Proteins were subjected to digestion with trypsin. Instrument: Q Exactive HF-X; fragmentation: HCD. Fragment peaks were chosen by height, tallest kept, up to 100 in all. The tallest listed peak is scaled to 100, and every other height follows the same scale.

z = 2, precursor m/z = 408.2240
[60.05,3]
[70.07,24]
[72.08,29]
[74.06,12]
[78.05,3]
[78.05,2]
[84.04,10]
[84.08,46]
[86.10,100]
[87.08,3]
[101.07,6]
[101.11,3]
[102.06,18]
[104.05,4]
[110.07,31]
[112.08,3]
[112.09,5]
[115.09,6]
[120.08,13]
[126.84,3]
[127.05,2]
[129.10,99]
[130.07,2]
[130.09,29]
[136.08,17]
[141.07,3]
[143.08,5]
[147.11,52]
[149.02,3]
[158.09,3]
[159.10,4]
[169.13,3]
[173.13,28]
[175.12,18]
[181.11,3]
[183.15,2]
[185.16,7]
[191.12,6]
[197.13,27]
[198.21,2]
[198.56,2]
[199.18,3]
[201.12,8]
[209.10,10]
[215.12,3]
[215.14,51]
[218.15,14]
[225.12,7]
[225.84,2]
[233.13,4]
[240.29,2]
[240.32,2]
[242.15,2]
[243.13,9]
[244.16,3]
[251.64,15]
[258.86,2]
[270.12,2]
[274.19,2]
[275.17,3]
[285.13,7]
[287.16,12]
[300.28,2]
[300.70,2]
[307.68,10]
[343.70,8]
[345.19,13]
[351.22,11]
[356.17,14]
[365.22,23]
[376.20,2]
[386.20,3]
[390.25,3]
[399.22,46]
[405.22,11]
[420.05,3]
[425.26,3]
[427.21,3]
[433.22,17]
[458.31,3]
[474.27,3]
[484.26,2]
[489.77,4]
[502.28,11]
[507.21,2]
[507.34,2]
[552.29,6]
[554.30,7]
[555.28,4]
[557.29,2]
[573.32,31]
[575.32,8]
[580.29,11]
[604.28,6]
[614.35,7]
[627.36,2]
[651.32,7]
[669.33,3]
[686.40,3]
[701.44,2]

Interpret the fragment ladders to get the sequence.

Precursor neutral mass is 814.433 Da (m/z 408.2240, charge state 2+).

Beginning at water plus a proton (19.018), read the y ions from the C-terminus:
y1 147.11: +128.09 = K
y2 218.15: +71.04 = A
y3 365.22: +147.07 = F
y4 502.28: +137.06 = H
y6 686.40: +184.12 = maybe A + L/I; order not shown
From the last y ion up to MH+: 129.04 = E

So far the sequence reads E<184.12>HFAK, with masses in place of the unread parts.

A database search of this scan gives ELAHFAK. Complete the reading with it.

- LA: calculated 184.121, observed 184.12
Whole peptide: calculated 814.434 Da, measured 814.433.

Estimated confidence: 99%
Fragment assignments:
84.04  immonium E-H2O
84.08  immonium K-NH3
86.10  immonium L/I
101.11  immonium K
102.06  a1
110.07  immonium H
120.08  immonium F
129.10  y1-H2O
130.09  y1-NH3
147.11  y1
181.11  internal-AH-CO
201.12  y2-NH3
209.10  internal-AH
215.14  a2
218.15  y2
225.12  b2-H2O
243.13  b2
251.64  y4 2+
285.13  internal-HF
287.16  y5 2+
343.70  y6 2+
356.17  internal-AHF
365.22  y3
399.22  p-H2O 2+
427.21  internal-AHFA
433.22  b4-H2O
502.28  y4
580.29  b5-H2O
651.32  b6-H2O
686.40  y6